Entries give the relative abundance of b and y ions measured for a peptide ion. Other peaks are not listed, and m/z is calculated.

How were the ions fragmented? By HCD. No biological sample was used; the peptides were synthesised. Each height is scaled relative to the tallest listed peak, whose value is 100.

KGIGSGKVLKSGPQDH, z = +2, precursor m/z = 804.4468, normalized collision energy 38
[156.077,100] y1
[186.124,30] b2
[271.104,56] y2
[299.208,25] b3
[356.229,15] b4
[399.162,4] y3
[443.261,16] b5
[496.215,35] y4
[500.283,12] b6
[553.237,41] y5
[628.378,29] b7
[640.269,63] y6
[669.399,5] b14 2+
[711.889,8] y14 2+
[726.912,28] b15 2+
[727.446,30] b8
[740.399,11] y15 2+
[768.363,38] y7
[840.530,24] b9
[881.448,31] y8
[968.625,14] b10
[980.516,29] y9
[1055.657,7] b11
[1108.611,6] y10
[1112.679,9] b12
[1165.632,13] y11
[1252.664,9] y12
[1309.686,14] y13
[1452.817,11] b15
[1479.791,5] y15

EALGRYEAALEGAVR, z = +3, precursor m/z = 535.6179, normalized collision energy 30
[175.119,17] y1
[201.087,11] b2
[274.187,5] y2
[322.690,6] y6 2+
[345.224,6] y3
[345.682,2] b6 2+
[402.246,88] y4
[445.722,3] b8 2+
[481.241,2] b9 2+
[531.289,100] y5
[617.831,2] y11 2+
[644.373,46] y6
[646.341,37] y12 2+
[690.357,4] b6
[702.883,57] y13 2+
[715.410,15] y7
[738.402,11] y14 2+
[786.447,10] y8
[819.400,5] b7
[890.437,9] b8
[961.474,22] b9
[1074.558,4] b10

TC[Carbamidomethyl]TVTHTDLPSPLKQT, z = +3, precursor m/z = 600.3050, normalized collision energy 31
[120.066,23] y1
[248.124,30] y2
[262.086,84] b2
[293.682,28] y5 2+
[337.198,3] y6 2+
[350.658,5] b6 2+
[363.133,10] b3
[376.219,38] y3
[385.724,74] y7 2+
[401.182,5] b7 2+
[442.266,4] y8 2+
[458.695,57] b8 2+
[462.202,2] b4
[489.303,7] y4
[515.237,12] b9 2+
[563.249,2] b5
[563.763,6] b10 2+
[586.356,100] y5
[607.280,5] b11 2+
[618.833,7] y11 2+
[655.806,3] b12 2+
[669.357,12] y12 2+
[673.388,31] y6
[700.308,7] b6
[712.348,2] b13 2+
[718.891,8] y13 2+
[769.415,48] y14 2+
[770.441,72] y7
[776.395,5] b14 2+
[801.356,5] b7
[840.425,3] b15 2+
[849.430,9] y15 2+
[883.525,8] y8
[916.383,47] b8
[998.552,4] y9
[1029.467,45] b9
[1099.599,5] y10
[1213.552,6] b11
[1236.658,2] y11
[1337.706,1] y12
[1423.689,3] b13

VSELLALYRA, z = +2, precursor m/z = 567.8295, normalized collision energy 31
[187.108,19] b2
[246.156,6] y2
[316.150,27] b3
[353.716,1] y6 2+
[409.219,21] y3
[429.234,17] b4
[522.303,37] y4
[523.306,7] b9 2+
[542.318,4] b5
[593.341,100] y5
[613.356,3] b6
[706.425,77] y6
[819.509,37] y7
[948.551,27] y8
[1035.583,26] y9

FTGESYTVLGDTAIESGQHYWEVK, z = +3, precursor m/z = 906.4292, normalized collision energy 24
[147.113,9] y1
[246.181,16] y2
[249.123,43] b2
[306.145,4] b3
[375.224,5] y3
[435.187,24] b4
[522.219,8] b5
[561.303,10] y4
[567.272,2] y9 2+
[631.794,3] y10 2+
[685.283,9] b6
[688.336,4] y11 2+
[723.854,5] y12 2+
[724.366,10] y5
[774.378,9] y13 2+
[786.330,3] b7
[831.892,11] y14 2+
[860.402,100] y15 2+
[861.425,16] y6
[885.399,7] b8
[916.944,94] y16 2+
[966.479,49] y17 2+
[989.484,3] y7
[997.461,2] b19 2+
[998.483,8] b9
[1017.002,88] y18 2+
[1046.505,9] y8
[1098.534,52] y19 2+
[1133.537,24] y9
[1142.050,60] y20 2+
[1206.571,12] y21 2+
[1235.082,81] y22 2+
[1236.553,2] b22 2+
[1262.580,15] y10
[1271.579,3] b12
[1285.606,9] y23 2+
[1286.087,15] b23 2+
[1342.616,3] b13
[1375.664,7] y11
[1446.701,3] y12
[1547.749,4] y13
[1719.797,9] y15
[1832.881,3] y16

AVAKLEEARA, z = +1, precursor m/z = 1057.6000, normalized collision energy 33
[171.113,1] b2
[242.150,3] b3
[246.156,24] y2
[968.552,15] b9
[986.563,100] y9

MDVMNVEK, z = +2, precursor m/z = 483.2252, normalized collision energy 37
[147.113,66] y1
[247.075,100] b2
[276.155,53] y2
[346.143,35] b3
[375.224,48] y3
[489.267,53] y4
[620.307,69] y5
[719.376,37] y6
[834.403,64] y7

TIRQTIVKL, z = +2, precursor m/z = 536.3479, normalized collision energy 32
[132.102,3] y1
[215.139,2] b2
[260.197,37] y2
[300.677,5] b5 2+
[357.219,2] b6 2+
[359.265,5] y3
[371.240,3] b3
[470.801,1] b8 2+
[499.299,2] b4
[600.346,17] b5
[713.430,55] b6
[812.499,100] b7
[857.557,2] y7
[940.594,5] b8

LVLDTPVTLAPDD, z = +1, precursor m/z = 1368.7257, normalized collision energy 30
[213.160,46] b2
[326.244,21] b3
[346.124,90] y3
[417.162,46] y4
[441.271,33] b4
[542.318,100] b5
[639.371,33] b6
[738.440,54] b7
[827.415,40] y8
[839.487,58] b8
[952.571,35] b9
[1023.608,29] b10

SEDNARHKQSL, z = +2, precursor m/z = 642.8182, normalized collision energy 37
[110.071,12] H immonium
[132.102,33] y1
[217.082,59] b2
[219.134,14] y2
[332.109,11] b3
[469.726,67] b8 2+
[475.287,12] y4
[477.267,18] y8 2+
[533.755,100] b9 2+
[534.781,18] y9 2+
[577.271,30] b10 2+
[673.290,63] b6
[768.448,23] y6
[810.349,48] b7
[938.444,74] b8
[1068.554,48] y9